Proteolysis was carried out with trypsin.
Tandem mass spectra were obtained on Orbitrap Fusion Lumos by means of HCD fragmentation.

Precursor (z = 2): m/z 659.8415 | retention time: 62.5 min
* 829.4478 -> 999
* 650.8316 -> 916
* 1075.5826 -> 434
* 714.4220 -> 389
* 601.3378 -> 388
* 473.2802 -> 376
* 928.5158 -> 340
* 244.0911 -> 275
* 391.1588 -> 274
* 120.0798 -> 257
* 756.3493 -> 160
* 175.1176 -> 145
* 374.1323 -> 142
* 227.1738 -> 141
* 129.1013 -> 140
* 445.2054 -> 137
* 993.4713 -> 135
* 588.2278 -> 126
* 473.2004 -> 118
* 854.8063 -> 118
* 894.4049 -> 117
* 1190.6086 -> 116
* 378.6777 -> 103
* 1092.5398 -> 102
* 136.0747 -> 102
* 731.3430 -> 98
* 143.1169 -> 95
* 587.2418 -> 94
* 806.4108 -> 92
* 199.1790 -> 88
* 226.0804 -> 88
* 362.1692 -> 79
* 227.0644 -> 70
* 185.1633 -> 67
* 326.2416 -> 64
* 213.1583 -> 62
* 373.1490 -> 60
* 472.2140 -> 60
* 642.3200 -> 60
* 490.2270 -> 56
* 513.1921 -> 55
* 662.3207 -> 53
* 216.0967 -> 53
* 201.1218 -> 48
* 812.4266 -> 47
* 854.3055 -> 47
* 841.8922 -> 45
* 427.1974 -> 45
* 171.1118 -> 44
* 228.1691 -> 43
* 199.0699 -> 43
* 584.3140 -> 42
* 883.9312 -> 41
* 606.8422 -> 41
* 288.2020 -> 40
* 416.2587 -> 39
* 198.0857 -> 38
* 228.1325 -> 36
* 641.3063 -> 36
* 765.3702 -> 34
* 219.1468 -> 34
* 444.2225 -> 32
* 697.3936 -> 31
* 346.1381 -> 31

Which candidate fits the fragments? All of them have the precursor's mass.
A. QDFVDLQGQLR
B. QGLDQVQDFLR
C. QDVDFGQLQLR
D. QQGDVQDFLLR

Candidate A: QDFVDLQGQLR.

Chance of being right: 0.99
Peak assignments:
y7: 829.4478
prec-H2O²⁺: 650.8316
y9: 1075.5826
y6: 714.4220
y5: 601.3378
y4: 473.2802
y8: 928.5158
b2: 244.0911
b3: 391.1588
F immonium: 120.0798
y1: 175.1176
b3-NH3: 374.1323
b5-NH3: 588.2278
b4-NH3: 473.2004
y10: 1190.6086
b5-H2O: 587.2418
b2-H2O: 226.0804
DFV internal: 362.1692
b2-NH3: 227.0644
b3-H2O: 373.1490
b4-H2O: 472.2140
b4: 490.2270
a2: 216.0967
y7-NH3: 812.4266
y5-NH3: 584.3140
y2: 288.2020
y3: 416.2587
y6-NH3: 697.3936